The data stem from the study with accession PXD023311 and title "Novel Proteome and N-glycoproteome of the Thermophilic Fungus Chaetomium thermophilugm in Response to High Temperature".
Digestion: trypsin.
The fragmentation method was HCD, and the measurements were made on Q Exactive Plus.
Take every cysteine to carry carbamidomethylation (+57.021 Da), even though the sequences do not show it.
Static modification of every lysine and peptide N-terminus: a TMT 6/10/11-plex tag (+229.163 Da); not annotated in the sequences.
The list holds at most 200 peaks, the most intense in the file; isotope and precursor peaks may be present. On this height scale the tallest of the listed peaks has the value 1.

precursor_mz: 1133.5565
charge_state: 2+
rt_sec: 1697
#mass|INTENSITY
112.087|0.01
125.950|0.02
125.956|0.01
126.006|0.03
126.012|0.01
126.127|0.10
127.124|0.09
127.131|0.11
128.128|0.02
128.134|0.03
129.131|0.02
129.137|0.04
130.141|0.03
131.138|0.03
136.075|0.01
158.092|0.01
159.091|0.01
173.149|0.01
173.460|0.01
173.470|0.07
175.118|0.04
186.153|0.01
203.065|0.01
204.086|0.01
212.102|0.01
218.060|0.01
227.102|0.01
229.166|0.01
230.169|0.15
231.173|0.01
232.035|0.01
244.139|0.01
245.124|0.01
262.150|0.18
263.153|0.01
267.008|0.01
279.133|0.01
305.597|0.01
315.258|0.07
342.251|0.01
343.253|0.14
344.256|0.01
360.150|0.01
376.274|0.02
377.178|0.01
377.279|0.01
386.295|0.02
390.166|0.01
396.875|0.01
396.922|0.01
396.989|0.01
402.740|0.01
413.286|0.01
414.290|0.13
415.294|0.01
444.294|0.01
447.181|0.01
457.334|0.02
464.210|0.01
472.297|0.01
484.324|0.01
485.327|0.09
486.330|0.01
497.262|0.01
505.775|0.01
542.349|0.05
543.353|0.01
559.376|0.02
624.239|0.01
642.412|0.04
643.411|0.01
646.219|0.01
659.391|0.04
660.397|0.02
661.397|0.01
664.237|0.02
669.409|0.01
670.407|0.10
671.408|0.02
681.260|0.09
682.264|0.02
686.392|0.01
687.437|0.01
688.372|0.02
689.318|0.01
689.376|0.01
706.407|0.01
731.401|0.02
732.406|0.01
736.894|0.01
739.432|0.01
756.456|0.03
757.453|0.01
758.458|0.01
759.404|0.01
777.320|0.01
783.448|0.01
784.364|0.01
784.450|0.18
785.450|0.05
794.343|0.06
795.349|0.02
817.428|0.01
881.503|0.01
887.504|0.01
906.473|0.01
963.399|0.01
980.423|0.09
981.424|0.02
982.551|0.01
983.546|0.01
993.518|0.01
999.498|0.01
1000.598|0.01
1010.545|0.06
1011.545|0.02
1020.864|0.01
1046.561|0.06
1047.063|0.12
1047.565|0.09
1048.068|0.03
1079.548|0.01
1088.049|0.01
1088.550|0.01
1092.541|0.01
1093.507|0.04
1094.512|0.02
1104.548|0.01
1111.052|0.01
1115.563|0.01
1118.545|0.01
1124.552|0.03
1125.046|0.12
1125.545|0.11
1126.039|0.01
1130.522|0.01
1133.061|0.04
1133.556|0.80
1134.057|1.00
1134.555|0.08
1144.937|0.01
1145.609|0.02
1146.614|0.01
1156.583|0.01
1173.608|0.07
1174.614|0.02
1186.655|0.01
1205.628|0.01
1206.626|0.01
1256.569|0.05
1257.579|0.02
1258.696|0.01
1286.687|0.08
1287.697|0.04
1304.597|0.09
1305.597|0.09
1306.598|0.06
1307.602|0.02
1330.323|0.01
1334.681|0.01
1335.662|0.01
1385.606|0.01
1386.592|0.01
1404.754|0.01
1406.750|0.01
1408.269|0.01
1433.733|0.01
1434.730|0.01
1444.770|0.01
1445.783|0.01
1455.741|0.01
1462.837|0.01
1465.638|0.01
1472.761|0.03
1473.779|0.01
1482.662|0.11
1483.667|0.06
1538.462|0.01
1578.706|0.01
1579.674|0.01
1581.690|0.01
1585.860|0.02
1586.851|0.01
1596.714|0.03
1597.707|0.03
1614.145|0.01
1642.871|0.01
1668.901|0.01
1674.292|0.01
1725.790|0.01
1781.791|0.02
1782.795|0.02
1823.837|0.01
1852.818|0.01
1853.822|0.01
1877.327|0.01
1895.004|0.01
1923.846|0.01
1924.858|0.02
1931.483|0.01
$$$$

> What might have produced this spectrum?
LAAGQNPEYLWIGCSDSR
Confidence: secure, 99%

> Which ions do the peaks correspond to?
imm R-NH3 112.087, tag reporter 126.127, tag reporter 127.124, tag reporter 127.131, tag reporter 128.128, tag reporter 128.134, tag reporter 129.131, tag reporter 129.137, tag reporter 130.141, tag reporter 131.138, imm Y 136.075, y1-NH3 158.092, imm W 159.091, y1 175.118, int(SD) 203.065, int(NP) 212.102, int(GC) 218.060, int(PE) 227.102, tag ion 230.169, tag ion+i 231.173, y2-H2O 244.139, y2-NH3 245.124, y2 262.150, y2+i 263.153, a1 315.258, b1 343.253, b1+i 344.256, y3-NH3 360.150, y3 377.178, a2 386.295, int(PEY) 390.166, b2 414.290, b2+i 415.294, y4-NH3 447.181, a3 457.334, y4 464.210, b3 485.327, b3+i 486.330, b4 542.349, b4+i 543.353, y5 624.239, a5 642.412, a5+i 643.411, y6-NH3 664.237, b5 670.407, b5+i 671.408, y6 681.260, y6+i 682.264, a6 756.456, a6+i 757.453, y7-NH3 777.320, b6 784.450, b6+i 785.450, y7 794.343, y7+i 795.349, b7 881.503, y8-NH3 963.399, y8 980.423, y8+i 981.424, a8 982.551, a8+i 983.546, b8-NH3 993.518, b8 1010.545, b8+i 1011.545, y9 1093.507, y9+i 1094.512, precursor-H2O(2+) 1124.552, precursor-NH3(2+) 1125.046, precursor-NH3(2+)+i 1125.545, precursor-NH3(2+)+2i 1126.039, precursor(2+) 1133.556, precursor(2+)+i 1134.057, precursor(2+)+2i 1134.555, a9 1145.609, a9+i 1146.614, b9-NH3 1156.583, b9 1173.608, b9+i 1174.614, y10 1256.569, y10+i 1257.579, a10 1258.696, b10 1286.687, b10+i 1287.697, y11 1385.606, a11 1444.770, a11+i 1445.783, b11-NH3 1455.741, y12-NH3 1465.638, b11 1472.761, y12 1482.662, y12+i 1483.667, y13-H2O 1578.706, y13-NH3 1579.674, b12 1585.860, b12+i 1586.851, y13 1596.714, y13+i 1597.707, b13 1642.871, y15 1781.791, y15+i 1782.795, y16 1852.818, y16+i 1853.822, y17 1923.846, y17+i 1924.858